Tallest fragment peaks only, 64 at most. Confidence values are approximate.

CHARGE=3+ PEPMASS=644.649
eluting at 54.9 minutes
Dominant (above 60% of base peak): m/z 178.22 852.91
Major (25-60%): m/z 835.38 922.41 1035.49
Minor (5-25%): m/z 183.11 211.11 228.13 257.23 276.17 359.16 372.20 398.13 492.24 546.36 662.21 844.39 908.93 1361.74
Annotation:
  276.17 y2
  492.24 y4
  835.38 y7
  922.41 y8
  1035.49 y9
  852.91 y14++
  228.13 b2
  844.39 y14-NH3++
  211.11 b2-NH3
Call: INPENSK[GG]LSDLDSETR - 0.90
Modifications: a diglycine remnant of ubiquitin on K7
Formula: C78H130N24O33
Monoisotopic mass: 1930.9232 Da
Explained intensity: 53%
Protein: Nuclear migration protein nudC (NUDC, Q9Y266)
Organism: Homo sapiens
Observed mass: 1930.925 Da
Stretches of unproven order: I1-N2, P3-K7, D10-D12, S13-E14, T15-R16

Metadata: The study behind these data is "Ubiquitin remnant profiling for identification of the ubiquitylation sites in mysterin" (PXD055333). In terms of species, the sample is from Homo sapiens. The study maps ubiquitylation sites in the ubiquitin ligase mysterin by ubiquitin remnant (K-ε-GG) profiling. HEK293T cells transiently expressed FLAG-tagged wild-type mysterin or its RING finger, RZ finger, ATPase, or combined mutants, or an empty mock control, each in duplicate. Experimental condition: strain: HEK293T; material: cells; genotype: mysterin ATPase mutant (K2426A/K2775A) overexpression; extract: K-ε-GG ubiquitin remnant peptide enrichment. Protease used: trypsin. Recorded with HCD fragmentation (instrument: Orbitrap Fusion Lumos).